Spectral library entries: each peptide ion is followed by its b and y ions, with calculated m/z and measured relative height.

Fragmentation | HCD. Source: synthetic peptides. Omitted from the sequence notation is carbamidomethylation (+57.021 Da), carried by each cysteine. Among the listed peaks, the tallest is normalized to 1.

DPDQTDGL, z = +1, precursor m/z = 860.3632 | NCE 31
(189.1234, 0.15) y2+
(213.0870, 0.69) b2+
(328.1139, 1.00) b3+
(456.1725, 0.88) b4+
(557.2202, 0.76) b5+
(672.2471, 0.38) b6+
(729.2686, 0.20) b7+
(745.3363, 0.23) y7+

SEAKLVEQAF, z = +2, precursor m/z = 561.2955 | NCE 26
(166.0863, 1.00) y1+
(217.0819, 0.43) b2+
(237.1234, 0.64) y2+
(288.1190, 0.08) b3+
(365.1819, 0.09) y3+
(379.2082, 0.08) b7++
(416.2140, 0.07) b4+
(443.2375, 0.91) b8++
(478.7560, 0.30) b9++
(494.2245, 0.11) y4+
(529.2980, 0.15) b5+
(593.2930, 0.02) y5+
(628.3665, 0.43) b6+
(706.3770, 0.02) y6+
(757.4091, 0.42) b7+
(834.4720, 0.07) y7+
(885.4677, 0.64) b8+
(905.5091, 0.29) y8+
(956.5048, 0.56) b9+

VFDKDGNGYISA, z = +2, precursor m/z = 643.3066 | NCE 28
(177.0870, 1.00) y2+
(247.1441, 0.16) b2+
(290.1711, 0.16) y3+
(362.1711, 0.04) b3+
(498.7247, 0.16) b9++
(555.2667, 0.04) b10++
(598.7828, 0.06) b11++
(605.2930, 0.05) b5+
(776.3574, 0.05) b7+
(833.3788, 0.22) b8+
(996.4421, 0.60) b9+
(1039.4691, 0.18) y10+
(1109.5262, 0.29) b10+
(1186.5375, 0.05) y11+

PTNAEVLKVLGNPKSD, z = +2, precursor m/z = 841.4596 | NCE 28
(313.1506, 0.14) b3+
(446.2245, 1.00) y4+
(513.2303, 0.43) b5+
(612.2988, 0.57) b6+
(617.2889, 0.57) y6+
(725.3828, 0.29) b7+
(730.3730, 0.29) y7+
(774.9409, 0.57) b15++
(829.4414, 0.29) y8+
(952.5462, 0.43) b9+
(957.5364, 0.43) y9+
(1065.6302, 0.43) b10+
(1070.6205, 0.43) y10+
(1169.6888, 0.29) y11+
(1236.6947, 0.43) b12+
(1298.7314, 0.29) y12+
(1369.7686, 0.29) y13+

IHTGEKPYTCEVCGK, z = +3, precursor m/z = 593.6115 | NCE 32
(147.1128, 0.17) y1+
(204.1343, 0.19) y2+
(251.1503, 0.98) b2+
(352.1979, 0.13) b3+
(364.1649, 0.29) y3+
(463.2333, 0.10) y4+
(538.2620, 0.07) b5+
(557.2388, 0.18) y9++
(592.2759, 0.09) y5+
(621.2863, 0.17) y10++
(658.8006, 0.04) b11++
(708.3348, 0.03) b12++
(714.3183, 0.26) y12++
(752.3066, 0.18) y6+
(764.8422, 1.00) y13++
(833.3716, 0.11) y14++
(853.3542, 0.26) y7+
(1016.4176, 0.14) y8+
(1113.4703, 0.72) y9+

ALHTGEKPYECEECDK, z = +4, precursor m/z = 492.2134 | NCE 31
(147.1128, 0.25) y1+
(185.1284, 0.05) b2+
(211.5888, 0.03) y3++
(262.1397, 0.40) y2+
(276.1101, 0.02) y4++
(305.1532, 0.02) b6++
(322.1874, 0.38) b3+
(369.2007, 0.03) b7++
(376.1891, 0.08) b10+++
(417.7271, 0.05) b8++
(420.6468, 0.07) y6++
(422.1704, 1.00) y3+
(423.2350, 0.15) b4+
(429.5327, 0.02) b11+++
(499.2587, 0.35) b9++
(551.2130, 1.00) y4+
(563.7800, 0.76) b10++
(594.5750, 0.09) y14+++
(607.2469, 0.03) b15+++
(609.2991, 0.27) b6+
(615.2261, 0.04) y9++
(632.2697, 0.05) y15+++
(643.7953, 0.37) b11++
(680.2556, 0.45) y5+
(708.3167, 0.12) b12++
(737.3940, 0.12) b7+
(772.3056, 0.02) y12++
(772.8380, 0.04) b13++
(822.8295, 0.04) y13++
(840.2863, 0.15) y6+
(997.5101, 0.02) b9+
(1126.5527, 0.02) b10+
(1229.4449, 0.02) y9+

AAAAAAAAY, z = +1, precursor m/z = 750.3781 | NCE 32
(143.0815, 0.12) b2+
(182.0812, 0.09) y1+
(214.1186, 0.46) b3+
(253.1183, 0.09) y2+
(285.1557, 0.81) b4+
(356.1928, 0.96) b5+
(427.2299, 1.00) b6+
(498.2671, 0.47) b7+
(569.3042, 0.07) b8+

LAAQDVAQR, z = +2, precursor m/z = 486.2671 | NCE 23
(175.1190, 0.06) y1+
(185.1284, 0.69) b2+
(256.1656, 0.25) b3+
(303.1775, 0.09) y2+
(358.6879, 0.12) y6++
(374.2146, 0.38) y3+
(384.2242, 0.12) b4+
(394.2065, 0.75) y7++
(429.7250, 0.19) y8++
(473.2831, 0.25) y4+
(499.2511, 0.09) b5+
(588.3100, 0.78) y5+
(598.3195, 0.09) b6+
(669.3566, 0.03) b7+
(716.3686, 0.44) y6+
(787.4057, 1.00) y7+
(858.4428, 0.28) y8+

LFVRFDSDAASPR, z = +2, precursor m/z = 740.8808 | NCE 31
(175.1190, 0.18) y1+
(261.1598, 0.22) b2+
(272.1717, 0.14) y2+
(359.2037, 0.06) y3+
(360.2282, 0.02) b3+
(430.2408, 0.03) y4+
(490.7455, 0.02) b8++
(501.2780, 1.00) y5+
(516.3293, 0.11) b4+
(526.2640, 0.03) b9++
(561.2703, 0.04) y10++
(561.7825, 0.03) b10++
(610.8046, 0.05) y11++
(616.3049, 0.03) y6+
(684.3387, 0.04) y12++
(703.3369, 0.42) y7+
(778.4246, 0.38) b6+
(818.3639, 0.11) y8+
(965.4323, 0.25) y9+
(980.4836, 0.66) b8+
(1051.5208, 0.06) b9+
(1122.5579, 0.11) b10+
(1209.5898, 0.20) b11+